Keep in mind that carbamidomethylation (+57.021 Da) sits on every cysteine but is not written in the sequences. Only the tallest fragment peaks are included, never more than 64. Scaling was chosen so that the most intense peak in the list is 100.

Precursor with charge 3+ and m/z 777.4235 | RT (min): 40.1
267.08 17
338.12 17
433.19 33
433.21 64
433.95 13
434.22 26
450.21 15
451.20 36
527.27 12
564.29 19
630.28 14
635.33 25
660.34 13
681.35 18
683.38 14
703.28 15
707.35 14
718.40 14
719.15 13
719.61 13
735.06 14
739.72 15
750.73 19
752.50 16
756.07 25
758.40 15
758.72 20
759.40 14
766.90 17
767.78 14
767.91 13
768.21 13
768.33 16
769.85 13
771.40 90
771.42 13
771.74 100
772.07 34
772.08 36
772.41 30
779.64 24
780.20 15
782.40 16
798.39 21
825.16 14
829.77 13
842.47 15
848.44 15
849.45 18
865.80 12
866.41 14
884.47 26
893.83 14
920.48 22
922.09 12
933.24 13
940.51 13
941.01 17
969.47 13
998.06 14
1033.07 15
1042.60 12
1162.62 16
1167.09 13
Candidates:
1. EHALLAYTLGVK[GG]QM[Oxidation]IVATNK (very high, 98%)
Explained intensity: 35% | Backbone bonds with an ion: 12 of 19 | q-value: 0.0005 | Neutral mass: 2329.249 Da | Order not fixed by the main ion series: E1-H2, G10-V11, M14-V16, A17-K20
Peaks accounted for:
267.08 17 b2
338.12 17 b3
433.19 33 ?
433.21 64 y4
433.95 13 ?
434.22 26 ?
450.21 15 b8^2
451.20 36 b4
527.27 12 ?
564.29 19 b5
630.28 14 ?
635.33 25 b6
660.34 13 y11^2
681.35 18 ?
683.38 14 ?
703.28 15 ?
707.35 14 ?
718.40 14 ?
719.15 13 ?
719.61 13 ?
735.06 14 ?
739.72 15 ?
750.73 19 ?
752.50 16 ?
756.07 25 ?
758.40 15 ?
758.72 20 ?
759.40 14 ?
766.90 17 y13^2
767.78 14 ?
767.91 13 ?
768.21 13 ?
768.33 16 ?
769.85 13 b13^2
771.40 90 ?
771.42 13 ?
771.74 100 parent-H2O^3
772.07 34 ?
772.08 36 ?
772.41 30 ?
779.64 24 ?
780.20 15 ?
782.40 16 ?
798.39 21 b7
825.16 14 ?
829.77 13 ?
842.47 15 ?
848.44 15 y14^2
849.45 18 ?
865.80 12 ?
866.41 14 ?
884.47 26 y15^2
893.83 14 ?
920.48 22 y8
922.09 12 ?
933.24 13 ?
940.51 13 y16^2 or b16-H2O^2
941.01 17 ?
969.47 13 ?
998.06 14 ?
1033.07 15 y18^2
1042.60 12 ?
1162.62 16 y9
1167.09 13 ?

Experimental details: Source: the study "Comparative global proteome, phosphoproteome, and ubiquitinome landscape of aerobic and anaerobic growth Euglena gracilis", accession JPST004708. Biological source: Euglena gracilis. The sample: strain: NIES-48; material: cells; treatment: anaerobic (sealed, dark, no shaking, 2 days); medium: nitrogen-free modified Cramer-Myers medium pH 3.5; extract: K-epsilon-GG ubiquitin remnant peptide enrichment; method: timsTOF HT, 60 min gradient, DDA. The protein sample was treated with trypsin for digestion. Expect fragment mass errors of up to 0.5 m/z.